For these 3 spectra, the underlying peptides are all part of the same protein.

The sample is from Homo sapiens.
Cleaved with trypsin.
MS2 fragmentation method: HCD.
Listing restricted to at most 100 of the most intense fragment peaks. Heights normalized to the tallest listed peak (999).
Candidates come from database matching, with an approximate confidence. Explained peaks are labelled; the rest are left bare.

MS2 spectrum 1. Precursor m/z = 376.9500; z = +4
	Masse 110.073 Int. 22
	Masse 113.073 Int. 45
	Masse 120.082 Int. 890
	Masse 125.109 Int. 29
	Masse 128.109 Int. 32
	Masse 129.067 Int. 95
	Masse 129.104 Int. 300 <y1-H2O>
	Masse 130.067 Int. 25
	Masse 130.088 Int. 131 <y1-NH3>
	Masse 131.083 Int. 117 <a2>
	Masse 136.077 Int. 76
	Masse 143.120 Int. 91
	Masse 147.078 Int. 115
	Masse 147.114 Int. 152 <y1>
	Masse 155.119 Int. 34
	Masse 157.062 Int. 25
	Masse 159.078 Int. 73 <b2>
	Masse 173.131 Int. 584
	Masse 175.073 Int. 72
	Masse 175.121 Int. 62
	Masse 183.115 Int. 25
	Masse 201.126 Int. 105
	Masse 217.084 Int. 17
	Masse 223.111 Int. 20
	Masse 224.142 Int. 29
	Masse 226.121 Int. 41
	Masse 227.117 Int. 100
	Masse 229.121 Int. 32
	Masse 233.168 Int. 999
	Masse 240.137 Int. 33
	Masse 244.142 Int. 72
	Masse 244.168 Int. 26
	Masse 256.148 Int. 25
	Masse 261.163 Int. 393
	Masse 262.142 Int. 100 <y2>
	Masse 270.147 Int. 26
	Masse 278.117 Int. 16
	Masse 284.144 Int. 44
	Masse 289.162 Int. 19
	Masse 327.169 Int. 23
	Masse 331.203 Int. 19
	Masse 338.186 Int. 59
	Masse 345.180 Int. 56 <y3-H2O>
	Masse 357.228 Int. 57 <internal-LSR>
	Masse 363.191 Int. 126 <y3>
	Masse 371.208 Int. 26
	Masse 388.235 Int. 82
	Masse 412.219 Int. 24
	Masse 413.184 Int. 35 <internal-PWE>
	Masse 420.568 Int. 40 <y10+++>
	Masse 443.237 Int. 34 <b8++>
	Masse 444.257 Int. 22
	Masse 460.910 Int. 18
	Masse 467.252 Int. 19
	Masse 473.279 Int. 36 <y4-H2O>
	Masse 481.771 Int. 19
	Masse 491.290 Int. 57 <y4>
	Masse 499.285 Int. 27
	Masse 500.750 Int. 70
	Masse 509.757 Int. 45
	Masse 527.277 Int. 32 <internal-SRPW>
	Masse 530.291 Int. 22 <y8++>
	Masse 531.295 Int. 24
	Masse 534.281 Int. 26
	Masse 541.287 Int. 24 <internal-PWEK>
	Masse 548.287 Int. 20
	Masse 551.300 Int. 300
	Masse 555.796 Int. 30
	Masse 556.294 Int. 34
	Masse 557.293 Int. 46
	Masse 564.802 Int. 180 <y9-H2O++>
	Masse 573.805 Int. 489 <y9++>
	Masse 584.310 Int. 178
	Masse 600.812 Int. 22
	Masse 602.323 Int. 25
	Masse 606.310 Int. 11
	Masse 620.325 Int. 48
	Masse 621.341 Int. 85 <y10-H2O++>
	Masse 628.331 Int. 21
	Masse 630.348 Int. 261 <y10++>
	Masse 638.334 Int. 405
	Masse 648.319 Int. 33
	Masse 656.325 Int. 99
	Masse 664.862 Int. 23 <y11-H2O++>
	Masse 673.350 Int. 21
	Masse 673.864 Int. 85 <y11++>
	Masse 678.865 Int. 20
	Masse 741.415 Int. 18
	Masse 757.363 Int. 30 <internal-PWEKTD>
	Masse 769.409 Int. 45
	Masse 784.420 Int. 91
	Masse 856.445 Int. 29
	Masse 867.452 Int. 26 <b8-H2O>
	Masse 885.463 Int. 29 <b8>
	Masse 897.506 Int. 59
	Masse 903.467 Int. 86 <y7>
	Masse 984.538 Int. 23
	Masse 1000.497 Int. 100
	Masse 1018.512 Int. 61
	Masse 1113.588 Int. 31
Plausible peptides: {"ASSLSRPWEKTDK": "confident, 99%"}

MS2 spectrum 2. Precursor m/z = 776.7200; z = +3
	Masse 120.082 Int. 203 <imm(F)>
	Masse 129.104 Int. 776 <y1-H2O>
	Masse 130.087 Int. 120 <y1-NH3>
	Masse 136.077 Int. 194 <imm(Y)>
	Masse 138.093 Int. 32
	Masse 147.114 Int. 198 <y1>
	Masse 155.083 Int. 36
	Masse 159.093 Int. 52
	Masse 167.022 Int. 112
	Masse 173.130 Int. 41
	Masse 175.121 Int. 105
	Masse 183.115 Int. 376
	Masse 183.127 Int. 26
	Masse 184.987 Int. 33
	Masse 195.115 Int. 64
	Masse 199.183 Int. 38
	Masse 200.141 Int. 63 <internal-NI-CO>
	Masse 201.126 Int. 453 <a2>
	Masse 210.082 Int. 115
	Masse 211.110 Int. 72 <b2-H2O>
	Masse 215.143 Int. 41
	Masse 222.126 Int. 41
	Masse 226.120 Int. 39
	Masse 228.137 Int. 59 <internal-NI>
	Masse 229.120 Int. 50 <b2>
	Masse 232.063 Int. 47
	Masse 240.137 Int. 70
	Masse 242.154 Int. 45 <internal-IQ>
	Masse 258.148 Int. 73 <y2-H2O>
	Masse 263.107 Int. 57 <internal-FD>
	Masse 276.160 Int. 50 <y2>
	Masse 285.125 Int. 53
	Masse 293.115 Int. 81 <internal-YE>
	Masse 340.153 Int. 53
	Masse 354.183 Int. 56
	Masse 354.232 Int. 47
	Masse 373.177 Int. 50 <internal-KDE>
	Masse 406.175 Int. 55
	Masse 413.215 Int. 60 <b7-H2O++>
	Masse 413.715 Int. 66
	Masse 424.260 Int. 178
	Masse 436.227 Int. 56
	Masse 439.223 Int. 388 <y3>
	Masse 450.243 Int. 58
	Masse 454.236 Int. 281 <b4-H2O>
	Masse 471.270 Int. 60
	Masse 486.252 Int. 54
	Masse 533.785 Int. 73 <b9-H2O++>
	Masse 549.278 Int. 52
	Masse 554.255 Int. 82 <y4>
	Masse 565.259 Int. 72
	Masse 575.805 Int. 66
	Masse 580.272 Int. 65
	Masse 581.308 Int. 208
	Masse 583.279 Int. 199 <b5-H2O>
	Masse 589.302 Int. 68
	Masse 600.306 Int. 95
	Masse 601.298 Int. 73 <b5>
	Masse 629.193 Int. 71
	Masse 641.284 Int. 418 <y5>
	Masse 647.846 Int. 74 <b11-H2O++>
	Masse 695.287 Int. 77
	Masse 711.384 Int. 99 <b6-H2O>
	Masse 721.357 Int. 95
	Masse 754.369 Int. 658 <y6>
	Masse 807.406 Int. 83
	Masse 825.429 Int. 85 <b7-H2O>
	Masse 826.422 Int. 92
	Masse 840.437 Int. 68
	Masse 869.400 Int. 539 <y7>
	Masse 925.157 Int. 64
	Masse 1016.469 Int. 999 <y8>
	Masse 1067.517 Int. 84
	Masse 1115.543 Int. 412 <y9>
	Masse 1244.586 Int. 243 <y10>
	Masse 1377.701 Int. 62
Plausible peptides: {"EVKDEKNIQEVFDLSDYEK": "confident, 99%"}

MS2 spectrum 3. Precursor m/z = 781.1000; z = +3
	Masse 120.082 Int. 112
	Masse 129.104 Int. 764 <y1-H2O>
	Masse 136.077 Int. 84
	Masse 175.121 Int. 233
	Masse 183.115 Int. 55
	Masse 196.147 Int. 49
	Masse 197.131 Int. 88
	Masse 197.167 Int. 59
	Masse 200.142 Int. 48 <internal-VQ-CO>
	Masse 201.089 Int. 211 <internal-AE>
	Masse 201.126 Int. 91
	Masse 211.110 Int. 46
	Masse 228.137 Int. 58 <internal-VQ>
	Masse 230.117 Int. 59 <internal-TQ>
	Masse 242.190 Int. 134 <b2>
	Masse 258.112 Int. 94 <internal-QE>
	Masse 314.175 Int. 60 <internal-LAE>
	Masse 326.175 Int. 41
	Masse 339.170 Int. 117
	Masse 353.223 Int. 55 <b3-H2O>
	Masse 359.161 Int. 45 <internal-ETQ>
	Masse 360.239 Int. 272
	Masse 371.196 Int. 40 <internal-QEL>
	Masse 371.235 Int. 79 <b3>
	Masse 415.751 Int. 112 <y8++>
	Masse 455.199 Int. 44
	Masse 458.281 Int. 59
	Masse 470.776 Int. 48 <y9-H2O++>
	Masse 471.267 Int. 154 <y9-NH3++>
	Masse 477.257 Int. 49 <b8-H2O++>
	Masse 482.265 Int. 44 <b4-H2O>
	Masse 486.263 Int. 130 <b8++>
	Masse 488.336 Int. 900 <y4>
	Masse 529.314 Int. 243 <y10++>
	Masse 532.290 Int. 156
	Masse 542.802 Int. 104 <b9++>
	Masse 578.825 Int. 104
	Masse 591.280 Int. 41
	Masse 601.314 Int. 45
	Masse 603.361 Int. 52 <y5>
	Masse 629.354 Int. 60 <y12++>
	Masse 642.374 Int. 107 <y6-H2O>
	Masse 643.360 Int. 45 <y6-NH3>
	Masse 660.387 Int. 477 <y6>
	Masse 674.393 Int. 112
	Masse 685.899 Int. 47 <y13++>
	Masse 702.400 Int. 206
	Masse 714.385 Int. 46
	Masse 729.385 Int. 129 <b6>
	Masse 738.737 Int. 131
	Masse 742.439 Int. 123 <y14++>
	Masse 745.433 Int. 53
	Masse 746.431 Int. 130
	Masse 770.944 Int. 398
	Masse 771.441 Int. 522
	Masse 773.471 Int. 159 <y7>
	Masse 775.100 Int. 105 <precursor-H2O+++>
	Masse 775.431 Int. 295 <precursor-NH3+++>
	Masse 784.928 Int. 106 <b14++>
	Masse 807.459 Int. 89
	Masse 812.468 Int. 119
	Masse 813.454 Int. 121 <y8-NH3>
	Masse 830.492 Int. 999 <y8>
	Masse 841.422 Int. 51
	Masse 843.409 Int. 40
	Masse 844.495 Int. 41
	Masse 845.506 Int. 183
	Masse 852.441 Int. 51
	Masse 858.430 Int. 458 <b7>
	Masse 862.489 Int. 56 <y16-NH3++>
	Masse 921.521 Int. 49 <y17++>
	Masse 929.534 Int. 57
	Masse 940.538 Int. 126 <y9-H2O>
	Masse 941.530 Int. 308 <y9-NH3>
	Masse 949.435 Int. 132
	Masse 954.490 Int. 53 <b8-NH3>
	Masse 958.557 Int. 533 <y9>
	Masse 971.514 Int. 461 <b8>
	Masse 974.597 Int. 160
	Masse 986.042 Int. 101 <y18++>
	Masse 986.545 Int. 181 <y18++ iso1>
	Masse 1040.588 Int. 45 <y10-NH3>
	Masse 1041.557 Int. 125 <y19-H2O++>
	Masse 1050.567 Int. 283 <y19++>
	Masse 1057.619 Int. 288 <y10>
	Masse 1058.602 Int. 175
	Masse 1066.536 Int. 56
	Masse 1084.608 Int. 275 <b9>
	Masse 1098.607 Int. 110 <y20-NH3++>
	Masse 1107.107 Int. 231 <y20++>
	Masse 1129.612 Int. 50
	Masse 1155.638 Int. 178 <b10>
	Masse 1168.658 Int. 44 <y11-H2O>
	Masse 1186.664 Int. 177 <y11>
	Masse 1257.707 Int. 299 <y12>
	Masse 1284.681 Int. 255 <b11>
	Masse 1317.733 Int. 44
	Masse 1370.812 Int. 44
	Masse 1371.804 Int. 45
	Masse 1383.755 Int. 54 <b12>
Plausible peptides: {"KLEETQELLAEVQGLGDGKRK": "confident, 99%"}

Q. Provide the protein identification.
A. Pleckstrin homology domain-containing family O member 1 (PLEKHO1, Q53GL0).

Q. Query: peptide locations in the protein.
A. EVKDEKNIQEVFDLSDYEK (59-77), ASSLSRPWEKTDK (237-249), KLEETQELLAEVQGLGDGKRK (315-335).

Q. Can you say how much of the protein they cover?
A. 53 of 409 residues (13%).